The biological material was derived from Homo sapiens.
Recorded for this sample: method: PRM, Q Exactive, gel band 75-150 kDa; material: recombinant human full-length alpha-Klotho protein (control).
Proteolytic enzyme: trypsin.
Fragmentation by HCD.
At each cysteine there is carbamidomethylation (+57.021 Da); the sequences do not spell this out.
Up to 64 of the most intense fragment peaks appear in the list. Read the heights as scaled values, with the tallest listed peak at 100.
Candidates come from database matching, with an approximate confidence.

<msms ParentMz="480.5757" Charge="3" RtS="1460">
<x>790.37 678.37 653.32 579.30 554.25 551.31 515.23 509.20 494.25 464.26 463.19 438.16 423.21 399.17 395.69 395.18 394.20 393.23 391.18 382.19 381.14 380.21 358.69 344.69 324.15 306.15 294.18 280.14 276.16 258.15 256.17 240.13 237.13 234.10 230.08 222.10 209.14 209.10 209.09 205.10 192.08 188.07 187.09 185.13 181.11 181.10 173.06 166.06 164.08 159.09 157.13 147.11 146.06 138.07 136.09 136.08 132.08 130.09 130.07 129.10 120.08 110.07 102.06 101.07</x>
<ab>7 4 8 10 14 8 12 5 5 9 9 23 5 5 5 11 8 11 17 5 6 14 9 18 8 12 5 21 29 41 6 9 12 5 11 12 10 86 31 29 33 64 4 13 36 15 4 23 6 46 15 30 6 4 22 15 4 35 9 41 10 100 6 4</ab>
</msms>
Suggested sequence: AHALAWHVYN[Deamidated]EK
Confidence: 99%
Modifications: deamidation on N10; Precursor error: +4.1 ppm; Bonds covered: 10 of 11; Source protein: Klotho (KL, Q9UEF7); Location: 706-717; Measured neutral mass: 1438.705 Da
Marked peaks: y1+ +K 147.11 | y2+ +E 276.16 | y3+ +N[Deamidated] 391.18 | y4+ +Y 554.25 | y5+ +V 653.32 | y6+ +H 790.37 | y6++ 395.69 | b2+ +AH 209.10 | b3+ +A 280.14 | b4+ +L 393.23 | b5+ +A 464.26 | b7++ +WH 394.20 | y1-H2O+ 129.10 | y1-NH3+ 130.09 | y2-H2O+ 258.15 | y3-H2O++ 187.09 | a2+ 181.11 | internal AL-CO 157.13 | internal AL 185.13 | internal HV-CO 209.14 | internal HV 237.13 | internal ALA 256.17 | internal WH 324.15 | internal AWH 395.18 | internal WHV 423.21 | internal AWHV 494.25 | internal HVYN[Deamidated] 515.23 | imm. E 102.06 | imm. H 110.07 | imm. Y 136.08 | imm. W 159.09